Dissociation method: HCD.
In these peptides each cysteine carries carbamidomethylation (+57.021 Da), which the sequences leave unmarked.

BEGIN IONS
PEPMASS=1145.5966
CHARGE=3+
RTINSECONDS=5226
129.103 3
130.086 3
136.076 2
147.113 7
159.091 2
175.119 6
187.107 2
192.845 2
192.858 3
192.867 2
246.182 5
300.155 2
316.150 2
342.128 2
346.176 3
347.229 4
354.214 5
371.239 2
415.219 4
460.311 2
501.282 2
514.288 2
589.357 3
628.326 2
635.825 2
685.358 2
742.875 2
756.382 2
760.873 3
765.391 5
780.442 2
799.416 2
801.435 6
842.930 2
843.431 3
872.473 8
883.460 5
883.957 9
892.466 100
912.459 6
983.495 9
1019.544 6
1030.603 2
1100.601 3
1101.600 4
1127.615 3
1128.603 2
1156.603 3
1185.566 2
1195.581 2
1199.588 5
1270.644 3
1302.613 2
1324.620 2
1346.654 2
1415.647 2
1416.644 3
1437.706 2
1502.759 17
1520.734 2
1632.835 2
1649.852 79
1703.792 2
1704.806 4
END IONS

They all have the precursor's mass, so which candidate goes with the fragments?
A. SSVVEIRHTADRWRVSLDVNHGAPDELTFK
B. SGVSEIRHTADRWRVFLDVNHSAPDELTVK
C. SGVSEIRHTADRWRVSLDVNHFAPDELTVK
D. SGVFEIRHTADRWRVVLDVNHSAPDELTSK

SGVSEIRHTADRWRVSLDVNHFAPDELTVK, candidate C.

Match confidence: secure, 99%
Fragment annotation:
129.103 y1-H2O
130.086 y1-NH3
147.113 y1
159.091 W immonium
187.107 internal-VS
246.182 y2
316.150 internal-VSE
342.128 internal-PDE
347.229 y3
415.219 internal-VSLD
460.311 y4
589.357 y5
635.825 y11 2+
685.358 y12 2+
742.875 y13 2+
799.416 y14 2+
801.435 y7
842.930 y15 2+
843.431 y15 2+ 13C
872.473 y8
883.460 y16-H2O 2+
883.957 y16-NH3 2+
892.466 y16 2+
1019.544 y9
1156.603 y10
1270.644 y11